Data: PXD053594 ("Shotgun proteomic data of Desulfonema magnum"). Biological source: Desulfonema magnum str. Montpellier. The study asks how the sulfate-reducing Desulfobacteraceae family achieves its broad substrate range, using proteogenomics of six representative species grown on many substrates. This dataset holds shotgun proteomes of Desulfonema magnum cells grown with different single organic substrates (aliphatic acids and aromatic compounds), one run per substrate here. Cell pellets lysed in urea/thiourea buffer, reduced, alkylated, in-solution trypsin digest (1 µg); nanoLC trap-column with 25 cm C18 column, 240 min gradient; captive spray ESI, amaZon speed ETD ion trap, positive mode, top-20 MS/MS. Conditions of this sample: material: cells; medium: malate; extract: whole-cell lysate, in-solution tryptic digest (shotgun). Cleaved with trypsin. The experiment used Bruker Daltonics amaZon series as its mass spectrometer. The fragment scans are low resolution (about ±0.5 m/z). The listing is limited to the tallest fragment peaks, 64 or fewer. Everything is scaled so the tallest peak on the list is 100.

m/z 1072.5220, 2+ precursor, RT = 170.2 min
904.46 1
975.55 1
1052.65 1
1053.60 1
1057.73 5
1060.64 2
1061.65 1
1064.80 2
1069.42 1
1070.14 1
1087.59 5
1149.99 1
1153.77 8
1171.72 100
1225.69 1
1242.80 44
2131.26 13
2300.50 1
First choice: ADVGDVMTLANPEIVEEITK (tentative)
Measured neutral mass: 2143.029 Da
Fragment ions: y9 (1057.73), b11 (1087.59), y10-H2O (1153.77), y10 (1171.72), y11-NH3 (1225.69), y11 (1242.80)